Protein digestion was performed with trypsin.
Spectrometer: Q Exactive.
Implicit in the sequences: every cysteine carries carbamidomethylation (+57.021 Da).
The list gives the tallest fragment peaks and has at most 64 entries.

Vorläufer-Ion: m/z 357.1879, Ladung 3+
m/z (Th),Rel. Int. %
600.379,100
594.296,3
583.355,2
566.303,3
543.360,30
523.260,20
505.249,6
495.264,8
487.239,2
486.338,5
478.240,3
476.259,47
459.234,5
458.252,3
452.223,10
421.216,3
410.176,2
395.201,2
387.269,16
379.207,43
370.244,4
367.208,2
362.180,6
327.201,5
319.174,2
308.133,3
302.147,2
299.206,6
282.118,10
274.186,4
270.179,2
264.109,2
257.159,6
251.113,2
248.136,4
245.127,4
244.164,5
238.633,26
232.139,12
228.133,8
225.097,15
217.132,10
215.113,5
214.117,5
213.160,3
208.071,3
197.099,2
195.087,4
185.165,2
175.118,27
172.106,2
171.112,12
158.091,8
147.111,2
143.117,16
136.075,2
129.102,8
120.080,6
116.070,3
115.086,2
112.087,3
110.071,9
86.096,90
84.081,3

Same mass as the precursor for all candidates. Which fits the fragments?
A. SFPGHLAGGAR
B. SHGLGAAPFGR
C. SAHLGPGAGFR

Answer: B (SHGLGAAPFGR).

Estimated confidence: 0.99
Peak annotations:
- 86.096: Imm-L/I
- 476.259: y4
- 379.207: y3
- 175.118: y1
- 238.633: y4^2+
- 523.260: b6
- 143.117: int(GL-CO)
- 225.097: b2
- 171.112: int(GL)
- 232.139: y2
- 282.118: b3
- 452.223: b5
- 217.132: int(PF-CO)
- 110.071: Imm-H
- 228.133: int(GLG)
- 158.091: y1-NH3
- 495.264: a6
- 120.080: Imm-F
- 505.249: b6-H2O
- 362.180: y3-NH3
- 459.234: y4-NH3
- 215.113: y2-NH3
- 195.087: int(HG)
- 245.127: int(PF)
- 112.087: Imm-R-NH3
- 594.296: b7
- 566.303: a7
- 197.099: a2
- 367.208: a4
- 264.109: b3-H2O
- 302.147: int(PFG)
- 395.201: b4